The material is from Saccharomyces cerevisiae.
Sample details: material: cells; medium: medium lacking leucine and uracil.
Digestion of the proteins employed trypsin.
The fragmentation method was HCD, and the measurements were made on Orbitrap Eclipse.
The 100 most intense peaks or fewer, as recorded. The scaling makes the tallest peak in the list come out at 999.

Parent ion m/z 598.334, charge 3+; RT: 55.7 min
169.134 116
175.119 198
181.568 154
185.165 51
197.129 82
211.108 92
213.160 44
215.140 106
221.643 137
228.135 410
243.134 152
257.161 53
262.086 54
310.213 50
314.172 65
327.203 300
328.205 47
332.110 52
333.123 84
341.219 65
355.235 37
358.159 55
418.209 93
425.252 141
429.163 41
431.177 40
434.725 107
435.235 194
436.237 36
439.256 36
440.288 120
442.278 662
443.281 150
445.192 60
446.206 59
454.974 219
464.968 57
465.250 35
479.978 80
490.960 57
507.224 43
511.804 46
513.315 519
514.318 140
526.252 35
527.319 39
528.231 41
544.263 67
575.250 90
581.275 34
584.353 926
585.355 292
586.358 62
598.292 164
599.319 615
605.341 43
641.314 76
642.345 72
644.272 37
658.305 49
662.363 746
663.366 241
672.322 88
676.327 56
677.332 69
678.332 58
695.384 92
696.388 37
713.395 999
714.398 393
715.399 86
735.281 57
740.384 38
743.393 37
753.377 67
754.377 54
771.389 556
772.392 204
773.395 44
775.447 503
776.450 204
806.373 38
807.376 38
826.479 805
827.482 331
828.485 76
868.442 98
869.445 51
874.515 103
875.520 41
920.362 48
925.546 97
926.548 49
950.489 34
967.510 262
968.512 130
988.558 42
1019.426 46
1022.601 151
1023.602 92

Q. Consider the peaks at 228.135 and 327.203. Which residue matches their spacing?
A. The gap comes to 99.068. The residue that fits is valine (V), residue mass 99.068.

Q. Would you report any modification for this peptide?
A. Yes. Reportable: acetylation on K15.

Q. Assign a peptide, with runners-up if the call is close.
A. VQVLSDEPVIEAAPK(ac)R [0.99]

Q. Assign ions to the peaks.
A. 169.13 int. PV-CO; 175.12 y1; 185.17 int. VL-CO; 197.13 int. PV; 211.11 b2-NH3; 213.16 int. VL; 215.14 int. IE-CO; 221.64 y3^2; 228.14 b2; 243.13 int. IE; 257.16 y4^2; 310.21 int. PVI; 314.17 int. IEA; 327.20 b3; 328.21 b3 isotope; 332.11 int. SDE; 341.22 int. QVL; 425.25 y3-NH3; 429.16 int. SDEP; 439.26 int. EPVI; 440.29 b4; 442.28 y3; 443.28 y3 isotope; 445.19 int. LSDE; 511.80 y9^2; 513.32 y4; 514.32 y4 isotope; 527.32 b5; 584.35 y5; 585.36 y5 isotope; 586.36 y5 2nd isotope; 642.35 b6; 695.38 y6-H2O; 696.39 y6-H2O isotope; 713.40 y6; 714.40 y6 isotope; 715.40 y6 2nd isotope; 743.39 a7; 753.38 b7-H2O; 754.38 b7-H2O isotope; 771.39 b7; 772.39 b7 isotope; 773.40 b7 2nd isotope; 826.48 y7; 827.48 y7 isotope; 828.49 y7 2nd isotope; 868.44 b8; 869.45 b8 isotope; 925.55 y8; 926.55 y8 isotope; 950.49 b9-NH3; 967.51 b9; 968.51 b9 isotope; 1022.60 y9; 1023.60 y9 isotope

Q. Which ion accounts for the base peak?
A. Assignment for m/z 713.395: y6, i.e. the last 6 residues (EAAPKR), charge 1+.